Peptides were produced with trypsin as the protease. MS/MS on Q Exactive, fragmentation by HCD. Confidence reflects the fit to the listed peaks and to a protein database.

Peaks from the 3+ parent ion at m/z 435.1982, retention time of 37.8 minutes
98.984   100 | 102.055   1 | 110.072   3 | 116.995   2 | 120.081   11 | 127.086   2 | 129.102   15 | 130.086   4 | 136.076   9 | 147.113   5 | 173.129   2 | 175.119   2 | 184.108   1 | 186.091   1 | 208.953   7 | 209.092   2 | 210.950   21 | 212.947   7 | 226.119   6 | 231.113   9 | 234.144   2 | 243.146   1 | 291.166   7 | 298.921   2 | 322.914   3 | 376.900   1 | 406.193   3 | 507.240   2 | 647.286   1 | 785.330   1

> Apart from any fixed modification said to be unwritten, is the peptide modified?
Modifications to report: none.

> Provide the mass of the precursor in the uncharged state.
The value is 1302.573 Da, the product of (m/z − 1.00728) and 3.

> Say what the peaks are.
147.113: y1 +K; 234.144: y2 +S; 291.166: y3 +G; 406.193: y4 +D; 507.240: y5 +T; 785.330: y7 +YD; 129.102: y1-18; 130.086: y1-17; 102.055: a1; 120.081: imm. F; 136.076: imm. Y

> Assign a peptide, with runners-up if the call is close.
EFNKYDTDGSK
Conf.: very high
Other possibilities: none

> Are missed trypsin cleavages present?
The chain stayed uncut after K4, which makes 1.

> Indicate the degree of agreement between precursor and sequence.
The m/z should be 435.1982 in theory, so the error is 0.0 ppm.

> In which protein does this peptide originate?
Actin-related protein 3 (ACTR3, P61158), residues 241 to 251.

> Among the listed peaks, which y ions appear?
y1, y2, y3, y4, y5 and y7.